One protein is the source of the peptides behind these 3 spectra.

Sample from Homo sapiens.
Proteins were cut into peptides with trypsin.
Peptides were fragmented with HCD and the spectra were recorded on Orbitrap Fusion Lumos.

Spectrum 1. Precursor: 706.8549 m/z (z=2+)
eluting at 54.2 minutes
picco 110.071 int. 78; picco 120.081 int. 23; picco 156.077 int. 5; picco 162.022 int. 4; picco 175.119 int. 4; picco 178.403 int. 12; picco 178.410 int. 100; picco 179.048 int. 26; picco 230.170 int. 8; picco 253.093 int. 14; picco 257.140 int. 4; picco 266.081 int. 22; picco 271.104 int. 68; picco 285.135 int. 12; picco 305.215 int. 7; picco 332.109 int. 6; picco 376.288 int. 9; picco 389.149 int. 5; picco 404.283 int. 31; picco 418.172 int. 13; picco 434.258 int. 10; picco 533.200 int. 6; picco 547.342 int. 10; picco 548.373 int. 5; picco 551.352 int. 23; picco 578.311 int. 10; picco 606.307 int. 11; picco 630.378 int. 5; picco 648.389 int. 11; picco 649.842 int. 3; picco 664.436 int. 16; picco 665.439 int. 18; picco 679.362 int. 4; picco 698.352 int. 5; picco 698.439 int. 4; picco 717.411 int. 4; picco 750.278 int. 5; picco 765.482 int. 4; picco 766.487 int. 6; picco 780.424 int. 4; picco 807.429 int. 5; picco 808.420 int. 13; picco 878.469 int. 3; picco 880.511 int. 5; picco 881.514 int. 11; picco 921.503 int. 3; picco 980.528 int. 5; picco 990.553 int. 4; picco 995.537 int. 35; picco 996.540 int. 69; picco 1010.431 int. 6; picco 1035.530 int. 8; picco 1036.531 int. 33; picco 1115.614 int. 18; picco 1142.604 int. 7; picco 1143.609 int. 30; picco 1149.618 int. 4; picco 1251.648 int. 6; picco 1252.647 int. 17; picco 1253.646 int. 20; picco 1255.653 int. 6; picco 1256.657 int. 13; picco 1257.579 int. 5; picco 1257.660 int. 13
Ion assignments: y2 +HD = 271.104, y3 +F = 418.172, y4 +D = 533.200, b1 +[TMTpro]-V = 404.283, b2 +F = 551.352, b3 +I = 664.436, b4 +T = 765.482, b5 +D = 880.511, b6 +D = 995.537, b7 +F = 1142.604, y2-H2O = 253.093, a1 = 376.288, internal TDD = 332.109, H immonium = 110.071, F immonium = 120.081, intact tag = 305.215
Leading candidate: [TMTpro]-VFITDDFHD
Probability: 0.99

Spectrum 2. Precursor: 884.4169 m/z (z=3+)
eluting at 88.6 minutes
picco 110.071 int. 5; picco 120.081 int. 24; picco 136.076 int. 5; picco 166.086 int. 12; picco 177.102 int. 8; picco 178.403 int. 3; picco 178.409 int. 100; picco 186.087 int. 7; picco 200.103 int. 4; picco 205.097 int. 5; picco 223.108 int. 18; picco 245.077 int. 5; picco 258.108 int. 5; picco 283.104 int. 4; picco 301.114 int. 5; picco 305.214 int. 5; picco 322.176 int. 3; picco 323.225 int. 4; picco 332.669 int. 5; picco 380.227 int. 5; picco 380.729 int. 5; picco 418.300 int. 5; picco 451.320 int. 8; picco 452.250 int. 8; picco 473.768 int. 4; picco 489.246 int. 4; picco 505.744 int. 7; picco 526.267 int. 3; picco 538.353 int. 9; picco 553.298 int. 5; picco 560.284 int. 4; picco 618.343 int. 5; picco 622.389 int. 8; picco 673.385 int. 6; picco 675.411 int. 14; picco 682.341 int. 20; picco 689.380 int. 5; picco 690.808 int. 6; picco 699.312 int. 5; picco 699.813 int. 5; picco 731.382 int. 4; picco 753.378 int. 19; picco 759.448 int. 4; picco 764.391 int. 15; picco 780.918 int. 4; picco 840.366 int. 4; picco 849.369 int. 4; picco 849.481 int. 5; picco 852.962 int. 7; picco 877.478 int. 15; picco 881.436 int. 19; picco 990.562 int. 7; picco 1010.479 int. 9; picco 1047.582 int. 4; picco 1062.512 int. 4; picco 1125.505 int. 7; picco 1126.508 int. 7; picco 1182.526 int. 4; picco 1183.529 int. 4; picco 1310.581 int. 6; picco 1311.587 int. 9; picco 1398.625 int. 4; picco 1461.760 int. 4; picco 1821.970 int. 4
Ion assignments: y1 +F = 166.086, y2 +G = 223.108, y3 +V = 322.176, y5 +FG = 526.267, b1 +[TMTpro]-M[Oxidation] = 452.250, b2 +T = 553.298, b3 +E = 682.341, b4 +A = 753.378, b5 +Q = 881.436, b6 +E = 1010.479, b7 +D = 1125.505, b8 +G = 1182.526, b9 +Q = 1310.581, y2-H2O = 205.097, b3-CH4SO = 618.343, b4-CH4SO = 689.380, internal DGQ = 301.114, F immonium = 120.081, intact tag = 305.214, b7 isotope = 1126.508, b8 isotope = 1183.529, b9 isotope = 1311.587
Leading candidate: [TMTpro]-M[Oxidation]TEAQEDGQSTSELIGQFGVGF
Probability: 0.99

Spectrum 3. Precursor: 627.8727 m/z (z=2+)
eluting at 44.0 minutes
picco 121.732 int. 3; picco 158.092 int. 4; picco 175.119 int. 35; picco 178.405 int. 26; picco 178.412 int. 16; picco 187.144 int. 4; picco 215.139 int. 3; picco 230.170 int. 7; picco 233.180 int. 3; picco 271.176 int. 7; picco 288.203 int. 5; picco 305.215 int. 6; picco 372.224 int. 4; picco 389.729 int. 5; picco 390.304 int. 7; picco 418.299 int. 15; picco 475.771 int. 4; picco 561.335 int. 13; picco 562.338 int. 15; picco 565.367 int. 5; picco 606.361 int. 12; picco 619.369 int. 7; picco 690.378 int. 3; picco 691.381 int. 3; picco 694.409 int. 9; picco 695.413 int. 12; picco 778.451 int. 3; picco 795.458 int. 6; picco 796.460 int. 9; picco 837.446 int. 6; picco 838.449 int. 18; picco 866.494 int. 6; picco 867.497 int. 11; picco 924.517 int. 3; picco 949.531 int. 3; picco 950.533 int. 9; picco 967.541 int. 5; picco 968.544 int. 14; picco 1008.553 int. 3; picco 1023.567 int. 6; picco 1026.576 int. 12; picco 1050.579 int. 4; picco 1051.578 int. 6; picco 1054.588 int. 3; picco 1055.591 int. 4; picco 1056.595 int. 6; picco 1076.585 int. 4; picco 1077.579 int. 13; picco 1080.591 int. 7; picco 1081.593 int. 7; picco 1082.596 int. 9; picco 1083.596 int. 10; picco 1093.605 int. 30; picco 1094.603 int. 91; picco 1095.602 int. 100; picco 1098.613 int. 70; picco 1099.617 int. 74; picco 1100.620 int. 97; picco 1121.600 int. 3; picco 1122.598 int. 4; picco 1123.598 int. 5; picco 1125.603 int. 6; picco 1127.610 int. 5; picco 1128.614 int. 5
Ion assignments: y1 +R = 175.119, y2 +L = 288.203, y5 +TAT = 561.335, y6 +E = 690.378, y7 +F = 837.446, b1 +[TMTpro]-L = 418.299, b2 +F = 565.367, b3 +E = 694.409, b4 +T = 795.458, b5 +A = 866.494, b6 +T = 967.541, y1-NH3 = 158.092, y2-NH3 = 271.176, y3-NH3 = 372.224, b6-H2O = 949.531, a1 = 390.304, intact tag = 305.215
Leading candidate: [TMTpro]-LFETATLR
Probability: 0.99

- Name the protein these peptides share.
  Endoplasmin (HSP90B1, P14625).

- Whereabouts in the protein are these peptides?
  MTEAQEDGQSTSELIGQFGVGF (178-199), VFITDDFHD (416-424), LFETATLR (717-724).

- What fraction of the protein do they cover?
  The sequence coverage is 39 of 803 residues, equal to 5%.